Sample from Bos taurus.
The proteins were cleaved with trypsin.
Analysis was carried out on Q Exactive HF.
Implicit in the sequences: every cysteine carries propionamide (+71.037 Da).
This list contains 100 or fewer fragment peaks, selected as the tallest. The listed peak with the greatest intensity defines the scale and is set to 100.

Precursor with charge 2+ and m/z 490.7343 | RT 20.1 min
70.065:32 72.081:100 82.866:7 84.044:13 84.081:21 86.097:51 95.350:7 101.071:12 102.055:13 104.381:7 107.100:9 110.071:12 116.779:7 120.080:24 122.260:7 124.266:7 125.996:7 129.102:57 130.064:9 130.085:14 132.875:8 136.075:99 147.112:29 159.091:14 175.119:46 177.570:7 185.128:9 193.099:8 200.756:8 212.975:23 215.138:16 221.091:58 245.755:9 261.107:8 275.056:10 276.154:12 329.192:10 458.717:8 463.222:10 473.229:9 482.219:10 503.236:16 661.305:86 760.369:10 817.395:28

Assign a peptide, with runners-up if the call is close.
YGVGTCGPR
Conf.: firm

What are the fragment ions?
imm P: 70.07
imm V: 72.08
imm Y: 136.08
y1: 175.12
a2: 193.10
b2: 221.09
y3: 329.19
p-NH3 2+: 482.22
y4: 503.24
y6: 661.31
y7: 760.37
y8: 817.40

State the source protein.
Serine palmitoyltransferase 1 (SPTLC1, Q3MHG1), residues 128 to 136.